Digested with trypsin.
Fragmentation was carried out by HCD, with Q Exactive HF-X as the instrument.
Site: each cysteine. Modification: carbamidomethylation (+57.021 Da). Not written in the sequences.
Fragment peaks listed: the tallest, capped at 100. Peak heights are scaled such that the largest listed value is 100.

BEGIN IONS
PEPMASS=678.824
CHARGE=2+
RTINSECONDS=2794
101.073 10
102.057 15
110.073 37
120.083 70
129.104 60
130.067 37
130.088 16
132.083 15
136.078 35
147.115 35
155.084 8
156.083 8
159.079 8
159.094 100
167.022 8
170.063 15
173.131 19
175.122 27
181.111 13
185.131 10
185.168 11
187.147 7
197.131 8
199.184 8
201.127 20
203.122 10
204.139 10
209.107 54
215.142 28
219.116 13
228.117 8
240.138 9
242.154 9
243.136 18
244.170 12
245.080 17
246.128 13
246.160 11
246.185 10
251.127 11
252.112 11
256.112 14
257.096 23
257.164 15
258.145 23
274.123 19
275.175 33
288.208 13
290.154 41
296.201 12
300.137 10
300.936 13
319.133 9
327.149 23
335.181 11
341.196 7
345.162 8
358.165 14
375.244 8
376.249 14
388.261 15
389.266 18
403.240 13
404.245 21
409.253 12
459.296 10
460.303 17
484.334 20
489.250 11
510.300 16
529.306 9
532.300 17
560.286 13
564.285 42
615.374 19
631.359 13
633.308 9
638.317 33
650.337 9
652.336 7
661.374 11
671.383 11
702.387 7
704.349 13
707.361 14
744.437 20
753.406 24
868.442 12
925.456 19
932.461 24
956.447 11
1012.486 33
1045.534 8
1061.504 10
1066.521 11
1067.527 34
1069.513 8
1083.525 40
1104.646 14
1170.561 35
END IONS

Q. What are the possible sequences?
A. WSASGDGWTYVK [99%]

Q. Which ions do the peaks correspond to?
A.
| m/z | ion |
|---|---|
| 147.12 | y_1 |
| 246.19 | y_2 |
| 409.25 | y_3 |
| 510.30 | y_4 |
| 753.41 | y_6 |
| 925.46 | y_8 |
| 1012.49 | y_9 |
| 1083.53 | y_10 |
| 1170.56 | y_11 |
| 274.12 | b_2 |
| 345.16 | b_3 |
| 129.10 | y_1-H2O |
| 130.09 | y_1-NH3 |
| 256.11 | b_2-H2O |
| 327.15 | b_3-H2O |
| 246.13 | a_2 |
| 136.08 | imm Y |
| 159.09 | imm W |

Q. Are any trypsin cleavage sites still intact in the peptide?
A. None.

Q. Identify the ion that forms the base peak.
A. The peak at m/z 159.094 belongs to imm W, i.e. the immonium ion of tryptophan.